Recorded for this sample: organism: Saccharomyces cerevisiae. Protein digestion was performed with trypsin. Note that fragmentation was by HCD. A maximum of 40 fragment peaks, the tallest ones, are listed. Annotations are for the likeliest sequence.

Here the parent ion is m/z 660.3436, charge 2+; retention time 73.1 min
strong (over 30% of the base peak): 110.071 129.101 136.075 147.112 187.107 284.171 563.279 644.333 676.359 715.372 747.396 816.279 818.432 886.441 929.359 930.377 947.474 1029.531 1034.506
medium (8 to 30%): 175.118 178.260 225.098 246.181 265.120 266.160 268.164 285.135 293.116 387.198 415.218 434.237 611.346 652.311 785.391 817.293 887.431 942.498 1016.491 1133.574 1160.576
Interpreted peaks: 175.12: y1 +R | 434.24: y4 +AST | 563.28: y5 +E | 676.36: y6 +I | 747.40: y7 +A | 818.43: y8 +A | 947.47: y9 +E | 1034.51: y10 +S | 1133.57: y11 +V | 187.11: b2 +VS | 886.44: b9 | 1016.49: y10-H2O | 268.16: b3-H2O
Top candidate: VSVSEAAIEASTR
Est. probability: 99%
Modified residues: none; Monoisotopic mass: 1318.6729 Da; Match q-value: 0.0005; Observed mass: 1318.673 Da; Peptide ends: one end was not made by the enzyme; Order not fixed by the main ion series: V1-S2, A10-T12